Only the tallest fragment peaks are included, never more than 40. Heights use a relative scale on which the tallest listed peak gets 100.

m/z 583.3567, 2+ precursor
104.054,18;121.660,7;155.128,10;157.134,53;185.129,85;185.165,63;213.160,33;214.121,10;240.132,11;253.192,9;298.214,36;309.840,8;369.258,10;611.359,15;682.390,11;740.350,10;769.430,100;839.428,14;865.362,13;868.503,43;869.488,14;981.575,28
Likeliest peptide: ALLVSANQTLK(+8)
How sure: 99%
Next best: none
Modified residues: a heavy SILAC label on K11 | Calculated monoisotopic mass: 1164.6958 Da | Precursor mass error: +2.6 ppm | Share of listed intensity explained: 81% | Bond coverage: 7 of 10 | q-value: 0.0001 | Measured neutral mass: 1164.699 Da
Fragment assignments: 155.128 [y1] | 369.258 [y3] | 611.359 [y5] | 682.390 [y6] | 769.430 [y7] | 868.503 [y8] | 981.575 [y9] | 185.129 [b2] | 298.214 [b3] | 157.134 [a2] | 185.165 [internal LV-CO] | 213.160 [internal LV]

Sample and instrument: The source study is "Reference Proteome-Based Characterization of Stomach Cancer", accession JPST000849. The sample is from Homo sapiens. Sample details: strain: MKN-74; material: cells; health: stomach cancer; fraction: fraction 7. Enzymatic digestion was performed using trypsin. Which instrument and fragmentation? Q Exactive and HCD.